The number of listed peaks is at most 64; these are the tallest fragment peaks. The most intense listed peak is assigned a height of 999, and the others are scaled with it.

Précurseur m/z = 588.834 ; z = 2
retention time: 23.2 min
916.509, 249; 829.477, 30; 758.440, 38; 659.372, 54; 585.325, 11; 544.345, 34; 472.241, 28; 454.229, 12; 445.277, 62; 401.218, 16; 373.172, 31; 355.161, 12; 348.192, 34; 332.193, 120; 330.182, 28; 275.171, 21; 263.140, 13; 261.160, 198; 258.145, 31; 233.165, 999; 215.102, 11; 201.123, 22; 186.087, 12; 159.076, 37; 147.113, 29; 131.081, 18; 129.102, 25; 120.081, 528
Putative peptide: FISAVDVLGQK
Estimated probability: 99%
Monoisotopic mass: 1175.6550 Da; Matched intensity: 97%; Backbone bonds with an ion: 9 of 10; Neutral mass: 1175.653 Da; Residues the ladder does not order: F1-I2
Marked peaks:
147.113 → y1
275.171 → y2
332.193 → y3
445.277 → y4
544.345 → y5
659.372 → y6
758.440 → y7
829.477 → y8
916.509 → y9
261.160 → b2
348.192 → b3
129.102 → y1-18
258.145 → y2-17
330.182 → b3-18
401.218 → b4-18
233.165 → a2
131.081 → int. SA-28
159.076 → int. SA
186.087 → int. GQ
201.123 → int. IS
215.102 → int. VD
373.172 → int. SAVD
120.081 → F immonium

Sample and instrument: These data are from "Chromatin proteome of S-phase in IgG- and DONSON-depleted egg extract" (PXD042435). Sample organism: Xenopus laevis. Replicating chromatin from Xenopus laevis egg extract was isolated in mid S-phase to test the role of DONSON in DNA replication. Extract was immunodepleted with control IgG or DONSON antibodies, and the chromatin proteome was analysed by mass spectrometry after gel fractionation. Sample details: material: egg extract replicating chromatin; fraction: band 04. The proteins underwent trypsin digestion. Acquisition instrument: Orbitrap Fusion Lumos.